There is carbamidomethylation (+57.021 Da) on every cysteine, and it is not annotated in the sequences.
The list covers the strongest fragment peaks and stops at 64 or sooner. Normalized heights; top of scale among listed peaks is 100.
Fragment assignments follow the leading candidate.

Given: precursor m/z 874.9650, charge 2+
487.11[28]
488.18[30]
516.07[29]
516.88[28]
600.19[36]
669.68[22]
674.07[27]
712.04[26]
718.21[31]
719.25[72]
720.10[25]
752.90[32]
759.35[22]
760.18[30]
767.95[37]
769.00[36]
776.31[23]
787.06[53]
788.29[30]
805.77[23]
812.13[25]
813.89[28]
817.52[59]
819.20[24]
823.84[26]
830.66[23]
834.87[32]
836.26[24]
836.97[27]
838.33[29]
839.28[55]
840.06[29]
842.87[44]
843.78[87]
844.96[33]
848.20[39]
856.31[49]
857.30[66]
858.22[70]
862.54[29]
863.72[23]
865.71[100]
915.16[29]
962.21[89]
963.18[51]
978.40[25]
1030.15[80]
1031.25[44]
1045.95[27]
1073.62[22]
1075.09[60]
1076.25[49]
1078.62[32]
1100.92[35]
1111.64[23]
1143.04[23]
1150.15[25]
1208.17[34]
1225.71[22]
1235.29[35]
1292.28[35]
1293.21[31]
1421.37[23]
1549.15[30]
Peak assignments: y4 = 488.18, y6 = 719.25, y9 = 962.21, b6 = 674.07, b7 = 787.06, b10 = 1030.15, parent-H2O(2+) = 865.71, y6 M+1 = 720.10, y9 M+1 = 963.18, b10 M+1 = 1031.25
Peptide candidates:
  SKIESELSGVCASILR - 90%
Chemical formula: C73H129N21O26S; Calculated mass: 1747.9138 Da; Precursor error: +0.9 ppm; Matched intensity: 24%; Bond coverage: 4 of 15; Neutral mass: 1747.915 Da; Order taken from the database: S1-E6, S8-V10, C11-A12, S13-R16

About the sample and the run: Proteins were digested with trypsin. MS/MS fragmentation: CID. Expect fragment mass errors of up to 0.5 m/z.